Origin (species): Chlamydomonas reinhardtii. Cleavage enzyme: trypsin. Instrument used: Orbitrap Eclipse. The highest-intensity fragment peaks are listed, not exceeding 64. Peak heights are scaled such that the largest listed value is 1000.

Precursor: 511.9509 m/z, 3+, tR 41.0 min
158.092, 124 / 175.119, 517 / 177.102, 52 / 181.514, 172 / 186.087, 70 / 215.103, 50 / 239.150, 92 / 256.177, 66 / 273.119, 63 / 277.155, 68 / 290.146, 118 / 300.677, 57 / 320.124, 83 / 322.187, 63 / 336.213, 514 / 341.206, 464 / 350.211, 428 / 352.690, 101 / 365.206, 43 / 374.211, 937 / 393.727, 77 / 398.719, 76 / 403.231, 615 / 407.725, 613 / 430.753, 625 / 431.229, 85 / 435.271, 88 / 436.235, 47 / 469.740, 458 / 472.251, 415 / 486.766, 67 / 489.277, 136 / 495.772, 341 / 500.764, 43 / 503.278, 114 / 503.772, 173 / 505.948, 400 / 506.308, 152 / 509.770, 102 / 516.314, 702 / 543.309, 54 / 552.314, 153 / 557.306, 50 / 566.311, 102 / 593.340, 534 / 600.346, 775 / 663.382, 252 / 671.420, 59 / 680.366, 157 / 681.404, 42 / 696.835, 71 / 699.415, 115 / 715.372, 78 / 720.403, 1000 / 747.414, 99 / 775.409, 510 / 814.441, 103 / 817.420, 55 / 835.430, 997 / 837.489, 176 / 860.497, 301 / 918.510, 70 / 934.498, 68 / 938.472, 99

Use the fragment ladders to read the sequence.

The precursor's neutral mass is 1532.831 Da, given m/z 511.9509 and charge 3+.

y ladder, read from the C-terminal end, beginning with water plus a proton (19.018):
y1 175.119: +156.101 = R
y2 290.146: +115.027 = D
y3 403.231: +113.085 = L/I
y4 516.314: +113.083 = L/I
y5 663.382: +147.068 = F
y6 720.403: +57.021 = G
y7 835.430: +115.027 = D
y8 934.498: +99.068 = V
Step from the last y ion to MH+: 599.34 = residues not identified by this step

b ladder from the N-terminus, baseline proton = 1.007:
b2 256.177: +255.170 = a mass that would fit R + V
b4 472.251: +216.074 = a mass that would fit D + T, or E + S
b5 600.346: +128.095 = K
b6 699.415: +99.069 = V
b7 814.441: +115.026 = D

These singly charged ions give only part of the sequence: {255.170}{216.074}KVDGFLLDR. Leu and Ile weigh the same, so both are written L.

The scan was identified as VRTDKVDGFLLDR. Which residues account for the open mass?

- VR: calculated 255.170, observed 255.170
- TD: calculated 216.075, observed 216.074
The peptide's calculated mass is 1532.831 Da.

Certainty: near certain, 99%
Fragment assignments:
  158.09 y(1)-NH3
  175.12 y(1)
  215.10 int(VD)
  239.15 b(2)-NH3
  256.18 b(2)
  273.12 y(2)-NH3
  290.15 y(2)
  300.68 b(5)(2+)
  320.12 int(DGF)
  341.21 b(6)-H2O(2+)
  350.21 b(6)(2+)
  398.72 b(7)-H2O(2+)
  403.23 y(3)
  407.73 b(7)(2+)
  436.24 b(8)(2+)
  472.25 b(4)
  500.76 b(9)-H2O(2+)
  505.95 parent-H2O(3+)
  509.77 b(9)(2+)
  516.31 y(4)
  557.31 b(10)-H2O(2+)
  566.31 b(10)(2+)
  600.35 b(5)
  663.38 y(5)
  671.42 a(6)
  680.37 b(12)(2+)
  681.40 b(6)-H2O
  699.42 b(6)
  720.40 y(6)
  814.44 b(7)
  817.42 y(7)-H2O
  835.43 y(7)
  934.50 y(8)